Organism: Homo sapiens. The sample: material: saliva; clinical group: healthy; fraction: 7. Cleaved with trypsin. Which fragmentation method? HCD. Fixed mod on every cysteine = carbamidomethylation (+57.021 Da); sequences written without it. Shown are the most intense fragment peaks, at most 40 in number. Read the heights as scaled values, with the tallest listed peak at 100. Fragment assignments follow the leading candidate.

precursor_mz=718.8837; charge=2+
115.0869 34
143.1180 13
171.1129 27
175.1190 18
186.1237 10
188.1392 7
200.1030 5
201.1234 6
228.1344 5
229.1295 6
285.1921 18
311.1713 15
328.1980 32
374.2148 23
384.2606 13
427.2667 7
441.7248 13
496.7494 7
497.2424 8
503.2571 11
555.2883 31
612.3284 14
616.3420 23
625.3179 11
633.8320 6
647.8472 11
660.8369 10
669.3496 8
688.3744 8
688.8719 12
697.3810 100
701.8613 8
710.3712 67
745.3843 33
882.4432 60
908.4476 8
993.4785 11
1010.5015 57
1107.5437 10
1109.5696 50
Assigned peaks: {"precursor-NH3^2": 710.37, "y7": 882.44, "y8": 1010.50, "y9": 1109.57, "y6": 745.38, "b3": 328.20, "y9^2": 555.29, "b2": 171.11, "y3": 374.21, "y5": 616.34, "y1": 175.12, "b3-NH3": 311.17, "a2": 143.12, "y7^2": 441.72, "y4": 503.26, "y10-NH3^2": 625.32, "y8-NH3": 993.48, "y11-NH3^2": 660.84, "y11^2": 669.35, "y8-NH3^2": 497.24, "y8-H2O^2": 496.75, "b4": 427.27, "y10^2": 633.83, "internal AR(+0.98)": 229.13, "internal VQ": 228.13, "internal AQ": 200.10}
Plausible peptides:
1) VAR(+0.98)VQHELEAQR - 0.99
Modified residues: citrullination on R3
Molecular formula: C60H101N21O20
Precursor error: -0.2 ppm
Intensity explained: 68%
Cleavages seen: 10 of 11
Protein: Envoplakin (EVPL, Q92817)
Protein's organism: Homo sapiens
Measured neutral mass: 1435.753 Da